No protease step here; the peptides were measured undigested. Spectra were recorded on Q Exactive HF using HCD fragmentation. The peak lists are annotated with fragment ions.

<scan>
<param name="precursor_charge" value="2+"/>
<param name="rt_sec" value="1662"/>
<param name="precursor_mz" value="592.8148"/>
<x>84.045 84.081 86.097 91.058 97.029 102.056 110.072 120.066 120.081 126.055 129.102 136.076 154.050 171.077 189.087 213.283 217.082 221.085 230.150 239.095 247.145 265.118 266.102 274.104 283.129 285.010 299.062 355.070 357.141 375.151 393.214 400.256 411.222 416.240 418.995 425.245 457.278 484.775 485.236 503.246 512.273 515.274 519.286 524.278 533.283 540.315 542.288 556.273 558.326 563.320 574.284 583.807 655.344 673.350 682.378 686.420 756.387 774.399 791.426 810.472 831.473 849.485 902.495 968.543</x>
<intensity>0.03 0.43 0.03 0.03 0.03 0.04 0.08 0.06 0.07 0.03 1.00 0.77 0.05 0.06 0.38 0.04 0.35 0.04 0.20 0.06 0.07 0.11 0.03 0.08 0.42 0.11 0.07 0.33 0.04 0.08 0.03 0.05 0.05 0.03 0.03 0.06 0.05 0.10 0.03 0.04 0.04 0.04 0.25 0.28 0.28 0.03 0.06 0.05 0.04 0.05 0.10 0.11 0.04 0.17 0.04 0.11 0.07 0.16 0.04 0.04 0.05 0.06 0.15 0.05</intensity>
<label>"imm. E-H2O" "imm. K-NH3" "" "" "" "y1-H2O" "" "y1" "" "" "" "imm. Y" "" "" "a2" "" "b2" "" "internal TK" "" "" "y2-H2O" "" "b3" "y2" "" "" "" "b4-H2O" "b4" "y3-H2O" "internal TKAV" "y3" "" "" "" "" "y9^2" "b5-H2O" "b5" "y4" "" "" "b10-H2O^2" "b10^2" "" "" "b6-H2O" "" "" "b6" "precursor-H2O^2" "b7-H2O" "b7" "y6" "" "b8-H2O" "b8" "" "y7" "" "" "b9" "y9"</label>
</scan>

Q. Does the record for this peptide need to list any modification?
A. No, none.

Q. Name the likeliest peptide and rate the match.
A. SEGTKAVTKYT (99%)

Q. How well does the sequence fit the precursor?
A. The error is +5.5 ppm, given a calculated m/z of 592.8115.

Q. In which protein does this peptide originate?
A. Histone H2B type 3-B (H2BC26, Q8N257), residues 113 to 123; number of other genes with the same peptide: 15.

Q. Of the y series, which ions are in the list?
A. y1, y2, y3, y4, y6, y7 and y9.